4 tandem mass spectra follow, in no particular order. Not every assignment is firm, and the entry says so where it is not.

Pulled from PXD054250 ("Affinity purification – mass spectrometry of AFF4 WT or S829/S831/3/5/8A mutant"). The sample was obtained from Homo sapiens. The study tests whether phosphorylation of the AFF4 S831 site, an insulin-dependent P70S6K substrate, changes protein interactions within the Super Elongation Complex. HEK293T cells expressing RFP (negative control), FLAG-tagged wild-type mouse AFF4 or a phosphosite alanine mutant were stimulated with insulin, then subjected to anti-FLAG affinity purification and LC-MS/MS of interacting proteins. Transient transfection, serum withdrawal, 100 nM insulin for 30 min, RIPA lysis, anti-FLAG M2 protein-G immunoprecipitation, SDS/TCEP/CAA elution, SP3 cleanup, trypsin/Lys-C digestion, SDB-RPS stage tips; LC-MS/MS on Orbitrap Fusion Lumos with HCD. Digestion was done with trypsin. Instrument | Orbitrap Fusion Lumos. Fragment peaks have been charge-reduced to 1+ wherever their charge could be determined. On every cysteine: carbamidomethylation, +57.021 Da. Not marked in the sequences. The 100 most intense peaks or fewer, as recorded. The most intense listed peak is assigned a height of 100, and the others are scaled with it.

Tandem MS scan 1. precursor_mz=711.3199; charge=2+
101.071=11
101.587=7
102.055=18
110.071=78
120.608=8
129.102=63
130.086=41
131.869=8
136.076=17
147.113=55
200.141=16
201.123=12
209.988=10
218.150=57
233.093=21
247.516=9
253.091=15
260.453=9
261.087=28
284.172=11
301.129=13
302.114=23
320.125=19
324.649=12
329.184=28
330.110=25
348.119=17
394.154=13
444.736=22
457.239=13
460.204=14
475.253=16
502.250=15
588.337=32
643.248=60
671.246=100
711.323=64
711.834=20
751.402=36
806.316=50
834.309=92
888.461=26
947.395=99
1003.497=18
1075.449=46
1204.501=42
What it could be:
#1 N(-17.03)YSADHYLQEAK	75%
#2 something unlisted	25%
Observed mass: 1420.625 Da
Assignments: 101.071 [immonium Q], 102.055 [immonium E], 110.071 [immonium H], 129.102 [y1-H2O], 130.086 [y1-NH3], 136.076 [immonium Y], 147.113 [y1], 200.141 [y2-H2O], 201.123 [y2-NH3], 218.150 [y2], 233.093 [a2], 261.087 [b2], 301.129 [internal-HY], 320.125 [a3], 329.184 [y3-H2O], 330.110 [b3-H2O], 348.119 [b3], 444.736 [y7++], 457.239 [y4-H2O], 475.253 [y4], 502.250 [y8++], 588.337 [y5], 643.248 [a6], 671.246 [b6], 711.323 [precursor++], 751.402 [y6], 806.316 [a7], 834.309 [b7], 888.461 [y7], 947.395 [b8], 1003.497 [y8], 1075.449 [b9], 1204.501 [b10]

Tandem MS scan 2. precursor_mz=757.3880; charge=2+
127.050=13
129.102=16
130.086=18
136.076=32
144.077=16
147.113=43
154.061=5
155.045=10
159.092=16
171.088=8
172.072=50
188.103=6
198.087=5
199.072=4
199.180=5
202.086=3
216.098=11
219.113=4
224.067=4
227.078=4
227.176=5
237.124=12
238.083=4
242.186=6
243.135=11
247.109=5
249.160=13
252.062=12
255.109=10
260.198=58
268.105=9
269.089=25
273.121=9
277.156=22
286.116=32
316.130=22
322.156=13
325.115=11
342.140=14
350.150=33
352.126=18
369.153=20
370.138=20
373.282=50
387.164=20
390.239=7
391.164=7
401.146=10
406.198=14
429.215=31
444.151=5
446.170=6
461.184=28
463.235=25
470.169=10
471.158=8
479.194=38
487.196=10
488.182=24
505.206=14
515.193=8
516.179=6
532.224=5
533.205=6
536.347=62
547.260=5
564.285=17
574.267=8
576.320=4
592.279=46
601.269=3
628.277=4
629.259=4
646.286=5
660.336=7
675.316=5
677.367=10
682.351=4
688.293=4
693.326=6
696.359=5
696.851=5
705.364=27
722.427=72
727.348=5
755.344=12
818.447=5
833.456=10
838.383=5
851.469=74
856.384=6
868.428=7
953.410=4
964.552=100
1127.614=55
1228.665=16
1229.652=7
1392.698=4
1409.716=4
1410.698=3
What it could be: unidentified
Observed mass: 1512.761 Da

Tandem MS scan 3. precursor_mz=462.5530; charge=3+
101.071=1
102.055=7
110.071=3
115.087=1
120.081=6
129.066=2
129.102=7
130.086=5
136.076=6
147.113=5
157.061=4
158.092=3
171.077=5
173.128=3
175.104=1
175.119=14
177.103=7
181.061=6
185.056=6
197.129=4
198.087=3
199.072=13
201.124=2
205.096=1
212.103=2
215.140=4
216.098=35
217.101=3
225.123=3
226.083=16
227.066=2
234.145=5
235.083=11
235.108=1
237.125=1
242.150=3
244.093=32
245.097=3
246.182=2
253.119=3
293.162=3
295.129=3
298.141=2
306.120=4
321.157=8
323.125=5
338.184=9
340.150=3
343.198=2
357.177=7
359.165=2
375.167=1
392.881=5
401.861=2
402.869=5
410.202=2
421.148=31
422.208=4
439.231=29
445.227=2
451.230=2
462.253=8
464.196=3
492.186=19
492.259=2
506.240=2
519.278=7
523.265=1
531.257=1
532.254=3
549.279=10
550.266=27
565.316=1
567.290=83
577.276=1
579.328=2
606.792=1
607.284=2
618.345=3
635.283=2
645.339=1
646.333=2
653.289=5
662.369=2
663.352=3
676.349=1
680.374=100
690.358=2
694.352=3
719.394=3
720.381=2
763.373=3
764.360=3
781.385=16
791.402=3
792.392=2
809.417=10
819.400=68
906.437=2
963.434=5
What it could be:
#1 HN(-17.03)ADALSDRFEK	70%
#2 something unlisted	30%
Observed mass: 1384.637 Da
Assignments: 102.055 [immonium E], 110.071 [immonium H], 120.081 [immonium F], 129.102 [y1-H2O], 130.086 [y1-NH3], 147.113 [y1], 235.083 [b2], 306.120 [b3], 359.165 [internal-SDR], 421.148 [b4], 439.231 [y7-NH3++], 492.186 [b5], 506.240 [internal-SDRF], 532.254 [y9-NH3++], 567.290 [y10-H2O++], 579.328 [y4], 676.349 [y5-H2O], 694.352 [y5], 763.373 [y6-H2O], 764.360 [y6-NH3], 781.385 [y6], 963.434 [b9]

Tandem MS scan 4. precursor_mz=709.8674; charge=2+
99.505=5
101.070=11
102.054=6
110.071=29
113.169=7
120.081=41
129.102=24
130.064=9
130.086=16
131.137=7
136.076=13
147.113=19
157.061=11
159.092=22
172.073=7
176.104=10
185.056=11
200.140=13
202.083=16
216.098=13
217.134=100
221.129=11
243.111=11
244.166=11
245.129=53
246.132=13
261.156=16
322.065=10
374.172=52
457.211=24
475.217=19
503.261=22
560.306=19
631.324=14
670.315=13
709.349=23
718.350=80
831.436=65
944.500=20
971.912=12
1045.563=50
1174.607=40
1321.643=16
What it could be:
#1 PFETLLSQNQGGK	99%
Cleavages seen: 9 of 12
Species: Homo sapiens
Observed mass: 1417.720 Da
Assignments: 101.070 [immonium Q], 102.054 [immonium E], 120.081 [immonium F], 129.102 [y1-H2O], 130.086 [y1-NH3], 147.113 [y1], 216.098 [internal-SQ], 217.134 [a2], 243.111 [internal-QN], 245.129 [b2], 246.132 [b2 isotope], 261.156 [y3], 374.172 [b3], 457.211 [b4-H2O], 475.217 [b4], 503.261 [y5], 631.324 [y6], 718.350 [y7], 831.436 [y8], 1045.563 [y10], 1174.607 [y11]